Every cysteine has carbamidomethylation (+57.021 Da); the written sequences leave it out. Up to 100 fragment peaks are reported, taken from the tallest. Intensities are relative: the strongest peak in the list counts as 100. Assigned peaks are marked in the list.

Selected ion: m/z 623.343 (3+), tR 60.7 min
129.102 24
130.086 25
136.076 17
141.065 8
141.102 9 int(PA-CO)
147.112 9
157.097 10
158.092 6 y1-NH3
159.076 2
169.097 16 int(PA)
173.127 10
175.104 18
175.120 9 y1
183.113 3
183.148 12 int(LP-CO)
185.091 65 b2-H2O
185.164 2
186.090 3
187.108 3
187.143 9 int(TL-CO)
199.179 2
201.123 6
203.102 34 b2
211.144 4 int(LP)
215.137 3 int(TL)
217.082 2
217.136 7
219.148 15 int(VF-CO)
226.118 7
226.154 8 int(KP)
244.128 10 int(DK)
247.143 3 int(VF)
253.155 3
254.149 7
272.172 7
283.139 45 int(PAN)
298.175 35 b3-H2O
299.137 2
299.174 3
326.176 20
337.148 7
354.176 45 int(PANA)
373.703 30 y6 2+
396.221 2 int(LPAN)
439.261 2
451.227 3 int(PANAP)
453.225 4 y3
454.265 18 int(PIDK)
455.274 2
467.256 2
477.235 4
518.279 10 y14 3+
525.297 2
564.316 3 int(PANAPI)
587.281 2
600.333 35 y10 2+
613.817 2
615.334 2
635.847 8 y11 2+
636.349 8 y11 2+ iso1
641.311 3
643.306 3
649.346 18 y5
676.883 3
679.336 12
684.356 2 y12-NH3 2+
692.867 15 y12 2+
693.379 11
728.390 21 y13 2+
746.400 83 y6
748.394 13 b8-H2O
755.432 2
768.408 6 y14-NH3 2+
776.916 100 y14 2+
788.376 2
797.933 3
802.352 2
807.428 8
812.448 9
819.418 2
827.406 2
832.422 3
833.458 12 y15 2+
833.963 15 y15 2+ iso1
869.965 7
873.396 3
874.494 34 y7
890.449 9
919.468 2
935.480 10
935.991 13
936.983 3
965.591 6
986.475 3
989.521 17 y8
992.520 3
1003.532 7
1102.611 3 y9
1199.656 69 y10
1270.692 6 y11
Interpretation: TTLPANAPIDKPPVFMR
Conf.: 99%
Alternative assignments: n/a
Modifications: none
Molecular formula: C85H138N22O23S
Monoisotopic mass: 1867.0026 Da
Backbone bonds with an ion: 13 of 16
Measured neutral mass: 1867.007 Da

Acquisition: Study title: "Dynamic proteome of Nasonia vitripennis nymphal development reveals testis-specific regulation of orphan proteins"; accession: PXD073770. Sample from Nasonia vitripennis. Digested with trypsin. MS instrument: Q Exactive HF.